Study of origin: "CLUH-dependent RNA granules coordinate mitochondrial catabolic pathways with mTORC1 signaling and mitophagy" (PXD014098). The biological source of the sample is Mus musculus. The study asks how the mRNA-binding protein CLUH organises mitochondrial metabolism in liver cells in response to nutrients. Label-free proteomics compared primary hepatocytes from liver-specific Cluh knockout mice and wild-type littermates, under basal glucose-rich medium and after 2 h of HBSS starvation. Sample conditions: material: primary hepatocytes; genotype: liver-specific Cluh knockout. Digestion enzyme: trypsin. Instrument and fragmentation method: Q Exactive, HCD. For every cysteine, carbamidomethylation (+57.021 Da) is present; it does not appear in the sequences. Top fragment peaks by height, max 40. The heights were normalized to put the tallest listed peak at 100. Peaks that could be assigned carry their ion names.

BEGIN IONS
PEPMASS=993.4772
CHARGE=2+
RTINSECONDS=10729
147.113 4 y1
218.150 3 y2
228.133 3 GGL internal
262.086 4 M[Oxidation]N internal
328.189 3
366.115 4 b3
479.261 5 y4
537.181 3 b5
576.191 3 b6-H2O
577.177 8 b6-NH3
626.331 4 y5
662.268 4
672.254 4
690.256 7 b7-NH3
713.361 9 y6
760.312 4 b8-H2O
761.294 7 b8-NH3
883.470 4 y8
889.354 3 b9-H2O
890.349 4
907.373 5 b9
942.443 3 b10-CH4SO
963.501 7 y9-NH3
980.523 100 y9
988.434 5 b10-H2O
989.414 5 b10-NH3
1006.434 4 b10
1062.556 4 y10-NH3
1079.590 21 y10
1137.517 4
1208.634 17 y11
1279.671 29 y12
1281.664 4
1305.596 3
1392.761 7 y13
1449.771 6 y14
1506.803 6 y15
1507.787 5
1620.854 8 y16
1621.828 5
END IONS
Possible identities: {"SMM[Oxidation]NGGLAEVPGLSFNFAK": 0.65, "SM[Oxidation]MNGGLAEVPGLSFNFAK": 0.35}
Localization is not certain.
Protein match: Peroxisomal multifunctional enzyme type 2 (Hsd17b4, P51660)
Position in protein: 384-402
Neutral mass: 1984.940 Da